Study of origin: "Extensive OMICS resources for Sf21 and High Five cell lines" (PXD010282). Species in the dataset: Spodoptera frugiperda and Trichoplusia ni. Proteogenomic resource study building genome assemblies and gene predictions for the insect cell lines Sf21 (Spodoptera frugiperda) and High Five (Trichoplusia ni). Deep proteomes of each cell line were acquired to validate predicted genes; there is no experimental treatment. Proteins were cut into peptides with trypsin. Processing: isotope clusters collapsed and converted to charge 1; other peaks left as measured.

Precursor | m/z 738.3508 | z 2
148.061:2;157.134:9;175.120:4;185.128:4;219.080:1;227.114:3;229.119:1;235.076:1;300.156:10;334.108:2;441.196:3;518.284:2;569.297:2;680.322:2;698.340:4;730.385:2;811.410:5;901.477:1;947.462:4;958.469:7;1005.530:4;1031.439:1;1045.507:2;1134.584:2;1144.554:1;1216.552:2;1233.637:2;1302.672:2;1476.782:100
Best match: AIDMSPDLDKEIE (99%)
Mods: none | Theoretical neutral mass: 1474.6861 Da | Precursor mass error: +0.6 ppm | Intensity explained: 19% | Bonds covered: 6 of 12 | Protein match: Distal membrane-arm assembly complex protein 2 (LOC113499167, A0A7E5W3X2) | Position in protein: 269-281 | Residues whose order the peaks leave open: A1-I2, P6-D9, K10-I12
Ions assigned:
mz,ion
300.156,b3
157.134,a2
958.469,y8
185.128,b2
1045.507,y9
518.284,y4
148.061,y1